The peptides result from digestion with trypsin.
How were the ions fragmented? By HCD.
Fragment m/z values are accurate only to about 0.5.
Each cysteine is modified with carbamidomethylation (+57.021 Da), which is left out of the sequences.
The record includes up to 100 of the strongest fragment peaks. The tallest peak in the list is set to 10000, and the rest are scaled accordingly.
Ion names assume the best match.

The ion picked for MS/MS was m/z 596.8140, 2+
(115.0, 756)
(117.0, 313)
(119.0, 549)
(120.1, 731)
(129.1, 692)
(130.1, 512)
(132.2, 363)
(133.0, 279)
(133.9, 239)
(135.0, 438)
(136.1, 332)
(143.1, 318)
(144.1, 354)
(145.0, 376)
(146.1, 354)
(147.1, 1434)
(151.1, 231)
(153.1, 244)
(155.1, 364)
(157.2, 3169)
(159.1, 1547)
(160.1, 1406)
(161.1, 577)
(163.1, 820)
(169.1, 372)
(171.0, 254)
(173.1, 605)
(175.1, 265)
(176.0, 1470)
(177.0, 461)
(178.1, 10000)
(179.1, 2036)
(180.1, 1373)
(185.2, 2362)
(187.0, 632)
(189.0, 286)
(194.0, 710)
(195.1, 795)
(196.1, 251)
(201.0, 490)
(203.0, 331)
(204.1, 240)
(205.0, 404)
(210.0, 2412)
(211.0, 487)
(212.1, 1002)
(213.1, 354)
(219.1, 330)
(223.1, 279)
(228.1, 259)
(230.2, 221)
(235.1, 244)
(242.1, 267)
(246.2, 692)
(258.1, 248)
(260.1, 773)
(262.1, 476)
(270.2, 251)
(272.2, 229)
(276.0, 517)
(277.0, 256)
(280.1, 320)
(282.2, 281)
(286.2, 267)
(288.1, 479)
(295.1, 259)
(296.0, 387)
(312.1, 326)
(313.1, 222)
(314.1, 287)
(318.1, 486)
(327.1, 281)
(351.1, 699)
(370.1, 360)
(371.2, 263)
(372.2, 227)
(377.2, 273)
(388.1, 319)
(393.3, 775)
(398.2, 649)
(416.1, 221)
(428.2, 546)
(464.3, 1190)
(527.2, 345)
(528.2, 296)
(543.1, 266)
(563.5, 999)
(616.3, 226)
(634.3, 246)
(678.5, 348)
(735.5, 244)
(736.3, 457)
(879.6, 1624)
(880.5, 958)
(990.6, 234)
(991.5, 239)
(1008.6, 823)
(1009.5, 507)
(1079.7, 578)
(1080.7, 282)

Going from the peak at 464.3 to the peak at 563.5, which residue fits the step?
It works out to 99.2, which fits valine (V) (residue mass 99.1).

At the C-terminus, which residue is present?
It is lysine (K).

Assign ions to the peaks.
147.1: y(1) +K
246.2: y(2) +V
393.3: y(3) +F
464.3: y(4) +A
563.5: y(5) +V
678.5: y(6) +D
735.5: y(7) +G
879.6: y(9) +GS
1008.6: y(10) +E
185.2: b(2) +LA
314.1: b(3) +E
990.6: y(10)-18
991.5: y(10)-17
157.2: a(2)
286.2: a(3)
120.1: immonium F
880.5: y(9) 13C
1009.5: y(10) 13C

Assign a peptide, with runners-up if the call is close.
LAEGSGDVAFVK
Certainty: 0.99

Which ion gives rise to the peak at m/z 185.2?
The ion observed at m/z 185.2 is b(2). It represents the first 2 residues (LA), charge 1+.

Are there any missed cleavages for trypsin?
No site was missed.

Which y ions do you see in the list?
y1, y2, y3, y4, y5, y6, y7, y9 and y10.

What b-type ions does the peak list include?
b2 and b3.